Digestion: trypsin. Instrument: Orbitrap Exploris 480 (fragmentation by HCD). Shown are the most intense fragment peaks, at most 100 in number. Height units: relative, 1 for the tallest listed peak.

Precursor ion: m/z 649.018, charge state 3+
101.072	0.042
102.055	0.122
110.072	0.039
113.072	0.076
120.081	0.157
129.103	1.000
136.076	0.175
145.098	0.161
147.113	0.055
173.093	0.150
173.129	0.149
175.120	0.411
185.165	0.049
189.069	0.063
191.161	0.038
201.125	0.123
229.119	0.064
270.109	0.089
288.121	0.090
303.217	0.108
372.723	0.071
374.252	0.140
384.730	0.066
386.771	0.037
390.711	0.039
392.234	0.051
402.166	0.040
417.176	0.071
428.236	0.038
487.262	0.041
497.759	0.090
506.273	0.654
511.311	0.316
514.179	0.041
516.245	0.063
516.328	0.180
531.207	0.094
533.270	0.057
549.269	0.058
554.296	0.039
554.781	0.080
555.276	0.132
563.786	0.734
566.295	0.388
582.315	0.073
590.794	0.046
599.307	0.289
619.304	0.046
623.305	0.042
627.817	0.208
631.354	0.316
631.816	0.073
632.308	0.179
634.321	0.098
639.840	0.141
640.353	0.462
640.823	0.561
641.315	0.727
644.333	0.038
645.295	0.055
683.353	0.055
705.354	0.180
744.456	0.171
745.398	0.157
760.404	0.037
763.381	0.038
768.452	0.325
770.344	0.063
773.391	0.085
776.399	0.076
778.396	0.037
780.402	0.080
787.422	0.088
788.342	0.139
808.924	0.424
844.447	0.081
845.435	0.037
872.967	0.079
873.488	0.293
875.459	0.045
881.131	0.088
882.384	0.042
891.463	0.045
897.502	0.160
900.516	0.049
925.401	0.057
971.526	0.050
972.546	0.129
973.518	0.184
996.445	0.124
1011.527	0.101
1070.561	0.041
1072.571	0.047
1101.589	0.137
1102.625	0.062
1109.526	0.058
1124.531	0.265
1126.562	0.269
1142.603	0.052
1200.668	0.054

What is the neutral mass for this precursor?
The expression (m/z − 1.00728) × 3 evaluates to 1944.032 Da.

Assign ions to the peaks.
y1 +K: 147.113
y5: 516.328
y6 +D: 631.354
y7^2 +L: 372.723
y8 +E: 873.488
y9 +V: 972.546
y10 +E: 1101.589
y11 +V: 1200.668
y14^2 +GDF: 760.404
y15^2 +P: 808.924
y16^2 +K: 872.967
y16^3: 582.315
b2 +SL: 201.125
b7: 745.398
b8 +V: 844.447
b9 +E: 973.518
b9^2: 487.262
b10 +V: 1072.571
y1-H2O: 129.103
y8-H2O^2: 428.236
b15-H2O^2: 763.381
b17-NH3^2: 891.463
a2: 173.129
imm(E): 102.055
imm(F): 120.081

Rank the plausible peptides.
SLKPGDFVEVELDGGRVK
Confidence in the match: secure